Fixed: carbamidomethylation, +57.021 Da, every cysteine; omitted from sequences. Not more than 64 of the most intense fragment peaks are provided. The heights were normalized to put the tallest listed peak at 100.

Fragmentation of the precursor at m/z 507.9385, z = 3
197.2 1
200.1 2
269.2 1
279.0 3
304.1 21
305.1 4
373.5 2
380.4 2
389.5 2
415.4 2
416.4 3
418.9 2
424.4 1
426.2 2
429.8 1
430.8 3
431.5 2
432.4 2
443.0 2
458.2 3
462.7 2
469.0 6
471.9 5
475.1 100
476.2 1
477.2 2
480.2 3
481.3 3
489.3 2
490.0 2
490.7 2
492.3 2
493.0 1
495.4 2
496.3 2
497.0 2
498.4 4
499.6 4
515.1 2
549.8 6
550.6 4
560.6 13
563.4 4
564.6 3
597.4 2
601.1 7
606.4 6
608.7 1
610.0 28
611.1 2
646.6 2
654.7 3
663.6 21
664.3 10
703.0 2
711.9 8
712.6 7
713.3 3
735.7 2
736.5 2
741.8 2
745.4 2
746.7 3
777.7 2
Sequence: VPNLAIHLTSGDER (confidence 0.99)
Formula: C65H108N20O22
Theoretical neutral mass: 1520.7947 Da
Precursor error: -0.7 ppm
Matched intensity: 59%
Cleavages seen: 8 of 13
Source protein: aspartyl aminopeptidase (ACA1_366690, L8GM39)
Residues: 64-77
Taxon: Acanthamoeba castellanii
Observed mass: 1520.794 Da
Interpreted peaks:
197.2 1 n/a
200.1 2 n/a
269.2 1 n/a
279.0 3 n/a
304.1 21 y2
305.1 4 n/a
373.5 2 n/a
380.4 2 n/a
389.5 2 n/a
415.4 2 n/a
416.4 3 n/a
418.9 2 n/a
424.4 1 n/a
426.2 2 n/a
429.8 1 n/a
430.8 3 n/a
431.5 2 n/a
432.4 2 n/a
443.0 2 n/a
458.2 3 n/a
462.7 2 n/a
469.0 6 n/a
471.9 5 n/a
475.1 100 y13^3+
476.2 1 n/a
477.2 2 n/a
480.2 3 n/a
481.3 3 n/a
489.3 2 n/a
490.0 2 n/a
490.7 2 n/a
492.3 2 n/a
493.0 1 n/a
495.4 2 b5
496.3 2 n/a
497.0 2 n/a
498.4 4 n/a
499.6 4 n/a
515.1 2 n/a
549.8 6 y10^2+
550.6 4 n/a
560.6 13 n/a
563.4 4 y5
564.6 3 n/a
597.4 2 n/a
601.1 7 n/a
606.4 6 y11^2+
608.7 1 n/a
610.0 28 b12^2+
611.1 2 n/a
646.6 2 n/a
654.7 3 n/a
663.6 21 y12^2+
664.3 10 y6
703.0 2 n/a
711.9 8 y13^2+
712.6 7 n/a
713.3 3 n/a
735.7 2 n/a
736.5 2 n/a
741.8 2 n/a
745.4 2 n/a
746.7 3 n/a
777.7 2 n/a

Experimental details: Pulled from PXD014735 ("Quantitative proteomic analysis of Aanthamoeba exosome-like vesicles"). Sampled organism(s): Acanthamoeba castellanii. EVs isolated from cell-free PYG culture medium by centrifugation and exosome isolation reagent; 10 µg protein reduced, alkylated, trypsin digested in solution, desalted; nanoLC-LTQ-Orbitrap, CID, label-free. Sample conditions: strain: ATCC 30010; material: extracellular vesicles from culture supernatant; medium: PYG medium (proteose peptone yeast extract glucose); extract: exosome-like vesicle protein, trypsin digest, desalted. The protease here was trypsin. MS2 spectra: CID, acquired on LTQ Orbitrap. Fragment tolerance: 0.5 m/z.